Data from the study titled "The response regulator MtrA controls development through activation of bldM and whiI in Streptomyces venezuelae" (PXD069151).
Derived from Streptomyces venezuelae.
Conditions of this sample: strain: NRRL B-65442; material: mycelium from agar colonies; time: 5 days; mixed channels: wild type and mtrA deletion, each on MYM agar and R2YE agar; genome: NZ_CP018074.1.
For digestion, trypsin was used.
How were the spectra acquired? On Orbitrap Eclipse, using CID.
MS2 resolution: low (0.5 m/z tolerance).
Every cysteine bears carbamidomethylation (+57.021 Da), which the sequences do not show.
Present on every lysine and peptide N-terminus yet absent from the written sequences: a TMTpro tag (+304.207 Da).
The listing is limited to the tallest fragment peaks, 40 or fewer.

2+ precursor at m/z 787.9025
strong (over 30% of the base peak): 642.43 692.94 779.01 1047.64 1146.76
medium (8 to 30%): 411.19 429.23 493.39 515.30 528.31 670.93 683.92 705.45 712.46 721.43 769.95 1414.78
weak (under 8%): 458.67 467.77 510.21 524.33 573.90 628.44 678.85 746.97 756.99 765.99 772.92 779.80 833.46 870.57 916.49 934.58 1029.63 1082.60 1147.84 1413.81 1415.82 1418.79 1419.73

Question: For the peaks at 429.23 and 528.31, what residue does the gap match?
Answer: The gap comes to 99.08. The residue that fits is valine (V), residue mass 99.07.

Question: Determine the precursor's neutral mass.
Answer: Mass (neutral) 1573.790 Da, computed as (m/z − 1.00728) × 2.

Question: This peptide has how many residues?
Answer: Its length is 12 residues.

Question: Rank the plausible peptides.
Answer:
1) STPDQTIVHTGD (99%)

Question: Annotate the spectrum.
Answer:
mz,ion
779.01,p-H2O^2+
1146.76,b8
692.94,b10^2+
642.43,b9^2+
1047.64,b7
429.23,y4
705.45,b4
721.43,b11^2+
528.31,y5
411.19,y4-H2O
712.46,b11-H2O^2+
493.39,b2
683.92,b10-H2O^2+
934.58,b6
870.57,y8
1413.81,a11
1082.60,y10
510.21,y5-H2O
833.46,b5
916.49,b6-H2O
1029.63,b7-H2O
1147.84,b8 13C

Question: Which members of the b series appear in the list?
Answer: b2, b4, b5, b6, b7, b8, b9, b10 and b11.